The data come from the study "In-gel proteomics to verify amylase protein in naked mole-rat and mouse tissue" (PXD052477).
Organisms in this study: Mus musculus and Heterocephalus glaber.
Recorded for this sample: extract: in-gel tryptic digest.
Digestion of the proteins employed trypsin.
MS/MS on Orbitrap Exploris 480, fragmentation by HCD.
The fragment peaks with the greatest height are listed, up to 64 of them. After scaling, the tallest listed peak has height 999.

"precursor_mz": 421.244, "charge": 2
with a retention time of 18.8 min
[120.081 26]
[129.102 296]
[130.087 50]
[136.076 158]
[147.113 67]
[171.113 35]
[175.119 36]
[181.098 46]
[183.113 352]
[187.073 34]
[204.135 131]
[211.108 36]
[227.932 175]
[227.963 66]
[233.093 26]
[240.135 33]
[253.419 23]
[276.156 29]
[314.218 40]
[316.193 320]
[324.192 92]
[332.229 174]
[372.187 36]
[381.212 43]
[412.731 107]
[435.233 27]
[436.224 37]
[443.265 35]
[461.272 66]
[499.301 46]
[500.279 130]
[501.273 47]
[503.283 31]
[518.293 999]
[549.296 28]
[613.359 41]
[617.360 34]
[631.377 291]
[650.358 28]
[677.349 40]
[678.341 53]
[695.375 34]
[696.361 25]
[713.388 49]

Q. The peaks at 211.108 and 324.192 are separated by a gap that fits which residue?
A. The two peaks differ by 113.084; this matches leucine or isoleucine (L/I), residue mass 113.084.

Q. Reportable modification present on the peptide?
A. Affirmative: cyclisation to pyroglutamate on the N-terminus.

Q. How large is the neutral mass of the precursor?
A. 840.473 Da, calculated as (m/z − 1.00728) × 2.

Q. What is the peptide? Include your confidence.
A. [Gln->pyro-Glu]-QVLGEKGK
Probability: 99%
Next best: -

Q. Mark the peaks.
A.
mz,ion
518.293,y5
183.113,a2
316.193,y6^2
129.102,y1-18
631.377,y6
332.229,y3
204.135,y2
500.279,y5-18
412.731,parent-17^2
324.192,b3
147.113,y1
461.272,y4
678.341,b7-17
130.087,y1-17
501.273,y5-17
381.212,b4
314.218,y3-18
211.108,b2
372.187,internal-GEKG
443.265,y4-18
171.113,internal-LG
695.375,b7
187.073,internal-GE

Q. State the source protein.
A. Pyruvate kinase (GW7_06053, G5BHB1, Heterocephalus glaber), residues 347 to 354 (not unique: other genes encoding it, 1).